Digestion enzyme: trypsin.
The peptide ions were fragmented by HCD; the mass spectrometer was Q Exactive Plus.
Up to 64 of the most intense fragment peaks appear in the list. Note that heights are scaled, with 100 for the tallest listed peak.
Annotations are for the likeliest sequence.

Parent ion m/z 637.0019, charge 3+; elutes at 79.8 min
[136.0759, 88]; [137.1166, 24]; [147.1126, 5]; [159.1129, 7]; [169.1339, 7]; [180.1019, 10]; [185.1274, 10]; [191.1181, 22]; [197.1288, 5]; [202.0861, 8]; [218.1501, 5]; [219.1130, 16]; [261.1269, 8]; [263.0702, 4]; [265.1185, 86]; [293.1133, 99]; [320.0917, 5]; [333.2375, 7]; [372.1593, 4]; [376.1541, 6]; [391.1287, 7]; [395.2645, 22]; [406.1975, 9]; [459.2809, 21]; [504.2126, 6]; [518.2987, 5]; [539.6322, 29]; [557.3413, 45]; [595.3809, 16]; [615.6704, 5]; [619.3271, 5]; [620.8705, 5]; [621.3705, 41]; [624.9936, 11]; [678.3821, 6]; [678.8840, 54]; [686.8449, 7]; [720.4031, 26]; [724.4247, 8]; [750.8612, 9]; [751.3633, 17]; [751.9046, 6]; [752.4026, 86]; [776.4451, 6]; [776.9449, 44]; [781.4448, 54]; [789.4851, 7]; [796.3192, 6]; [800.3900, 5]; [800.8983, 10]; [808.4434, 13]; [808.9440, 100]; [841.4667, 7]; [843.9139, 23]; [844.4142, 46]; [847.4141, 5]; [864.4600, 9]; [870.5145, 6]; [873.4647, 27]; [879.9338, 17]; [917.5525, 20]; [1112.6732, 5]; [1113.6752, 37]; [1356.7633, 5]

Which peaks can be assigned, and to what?
136.0759 = imm(Y), 169.1339 = internal-PV-CO, 185.1274 = y1, 197.1288 = internal-PV, 261.1269 = internal-IM(ox), 263.0702 = internal-M(ox)D, 265.1185 = a2, 293.1133 = b2, 320.0917 = internal-M(ox)DG, 333.2375 = internal-PVK(+8), 376.1541 = internal-IM(ox)D, 391.1287 = internal-M(ox)DGA, 395.2645 = y3, 406.1975 = b3, 459.2809 = y8++, 539.6322 = y15+++, 557.3413 = y10++, 595.3809 = y5, 615.6704 = parent-CH4SO+++, 621.3705 = y12++, 678.8840 = y13++, 720.4031 = y14-CH4SO++, 724.4247 = y6, 752.4026 = y14++, 776.9449 = y15-CH4SO++, 781.4448 = y7, 796.3192 = b7, 808.9440 = y15++, 841.4667 = y16-CH4SO++, 864.4600 = y16-H2O++, 873.4647 = y16++, 917.5525 = y8, 1113.6752 = y10, 1356.7633 = y13

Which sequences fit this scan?
YEIM(ox)DGAPVK(+8)GESIPIR(+10)
Estimated confidence: firm